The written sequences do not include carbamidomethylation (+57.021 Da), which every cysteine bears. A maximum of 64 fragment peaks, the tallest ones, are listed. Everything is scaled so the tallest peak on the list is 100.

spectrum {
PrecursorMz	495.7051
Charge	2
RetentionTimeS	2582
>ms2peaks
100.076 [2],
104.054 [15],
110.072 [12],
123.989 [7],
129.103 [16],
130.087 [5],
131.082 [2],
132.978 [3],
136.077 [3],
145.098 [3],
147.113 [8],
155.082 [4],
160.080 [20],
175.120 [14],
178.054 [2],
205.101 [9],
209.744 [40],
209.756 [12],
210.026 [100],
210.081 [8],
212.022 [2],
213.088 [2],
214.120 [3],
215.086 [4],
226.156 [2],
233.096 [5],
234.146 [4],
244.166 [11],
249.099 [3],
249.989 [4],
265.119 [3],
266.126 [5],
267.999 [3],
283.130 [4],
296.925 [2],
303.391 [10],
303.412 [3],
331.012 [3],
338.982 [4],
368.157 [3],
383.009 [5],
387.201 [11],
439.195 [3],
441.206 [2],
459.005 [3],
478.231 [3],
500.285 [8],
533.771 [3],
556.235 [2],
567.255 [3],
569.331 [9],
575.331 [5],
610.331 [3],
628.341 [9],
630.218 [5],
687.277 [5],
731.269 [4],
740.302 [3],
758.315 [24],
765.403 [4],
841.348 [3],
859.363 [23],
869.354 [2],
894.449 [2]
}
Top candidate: MTAMDNASK plus a sodium ion in place of a proton (+21.982 Da), site not determined
How sure: probable
Species: Drosophila melanogaster; Measured neutral mass: 989.396 Da
Interpreted peaks: y(1)+ at 147.113, y(2)+ at 234.146, y(5)+ at 556.235, y(6)+ at 687.277, y(7)+ at 758.315, y(8)+ at 859.363, b(2)+ at 233.096, y(1)-H2O+ at 129.103, y(1)-NH3+ at 130.087, y(7)-H2O+ at 740.302, y(8)-H2O+ at 841.348, b(2)-H2O+ at 215.086, a(2)+ at 205.101, immonium M at 104.054

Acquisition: Sample: Drosophila melanogaster. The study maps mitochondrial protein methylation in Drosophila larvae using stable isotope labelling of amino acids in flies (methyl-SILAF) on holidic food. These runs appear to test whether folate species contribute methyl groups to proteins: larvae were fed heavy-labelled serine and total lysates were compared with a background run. Protease used: trypsin. Fragmentation mode: HCD.